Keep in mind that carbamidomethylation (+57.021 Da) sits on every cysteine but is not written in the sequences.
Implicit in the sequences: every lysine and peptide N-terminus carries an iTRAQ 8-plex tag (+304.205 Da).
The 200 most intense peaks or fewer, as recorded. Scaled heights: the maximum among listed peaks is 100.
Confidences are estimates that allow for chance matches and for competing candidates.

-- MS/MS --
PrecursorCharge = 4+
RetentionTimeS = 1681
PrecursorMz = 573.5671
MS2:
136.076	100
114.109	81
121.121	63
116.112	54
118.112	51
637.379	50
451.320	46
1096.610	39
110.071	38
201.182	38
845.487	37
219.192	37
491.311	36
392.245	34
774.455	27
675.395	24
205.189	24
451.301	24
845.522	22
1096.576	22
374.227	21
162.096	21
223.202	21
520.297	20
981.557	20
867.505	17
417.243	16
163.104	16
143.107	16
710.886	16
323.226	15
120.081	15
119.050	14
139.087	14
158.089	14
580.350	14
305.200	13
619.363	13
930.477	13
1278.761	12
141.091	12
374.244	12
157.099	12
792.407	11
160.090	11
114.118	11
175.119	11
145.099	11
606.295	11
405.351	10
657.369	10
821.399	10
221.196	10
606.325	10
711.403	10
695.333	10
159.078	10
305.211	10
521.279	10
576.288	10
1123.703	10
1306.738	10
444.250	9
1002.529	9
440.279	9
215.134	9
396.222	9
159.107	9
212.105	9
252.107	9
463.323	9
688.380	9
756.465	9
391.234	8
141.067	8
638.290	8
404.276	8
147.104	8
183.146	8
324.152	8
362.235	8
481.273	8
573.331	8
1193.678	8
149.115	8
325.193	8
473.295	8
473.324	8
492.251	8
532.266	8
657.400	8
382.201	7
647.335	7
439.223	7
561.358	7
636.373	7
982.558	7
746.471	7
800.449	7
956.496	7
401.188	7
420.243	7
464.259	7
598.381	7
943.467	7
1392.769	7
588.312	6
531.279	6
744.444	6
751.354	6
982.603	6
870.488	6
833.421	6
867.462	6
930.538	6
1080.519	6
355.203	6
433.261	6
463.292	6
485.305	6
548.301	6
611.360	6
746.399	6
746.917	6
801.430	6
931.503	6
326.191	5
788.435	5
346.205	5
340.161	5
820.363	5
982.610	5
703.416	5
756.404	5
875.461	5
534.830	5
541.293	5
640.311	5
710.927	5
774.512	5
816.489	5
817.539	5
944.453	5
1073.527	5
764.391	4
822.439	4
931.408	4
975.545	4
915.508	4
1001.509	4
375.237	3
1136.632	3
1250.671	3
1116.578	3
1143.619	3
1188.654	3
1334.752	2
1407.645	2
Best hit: SVPSVAHGGPLNAYGEK [confident]
Chemical formula: C88[13C]14H163N27[15N]2O30 | Theoretical neutral mass: 2290.2531 Da | Error: -6.0 ppm | Bond coverage: 14 of 16 | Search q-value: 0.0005 | Taxon: Felis catus | Observed mass: 2290.239 Da | Stretches of unproven order: P3-S4, H7-G8
Identified fragments:
mz,ion
110.071,H immonium
114.109,reporter ion
114.118,reporter ion
116.112,reporter ion
118.112,reporter ion
121.121,reporter ion
136.076,Y immonium
252.107,HGG internal
305.211,intact tag
392.245,b1
396.222,PLNA internal
451.320,y1
463.323,a2
473.295,b2-H2O
491.311,b2
492.251,PSVAH internal
520.297,b8(2+)
541.293,y7-NH3(2+)
580.350,y2
619.363,y3-H2O
637.379,y3
657.400,b4-H2O
675.395,b4
710.886,b12(2+)
746.399,b13(2+)
746.471,a5
756.465,b5-H2O
774.455,b5
800.449,y4
845.487,b6
1096.610,b9
1193.678,b10
1306.738,b11

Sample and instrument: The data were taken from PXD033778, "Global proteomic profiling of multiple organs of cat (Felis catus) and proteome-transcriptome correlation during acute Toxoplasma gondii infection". Organism of origin: Felis catus. The sample: time: 7 days post-infection. Proteins were proteolysed with trypsin. The instrument was TripleTOF 5600.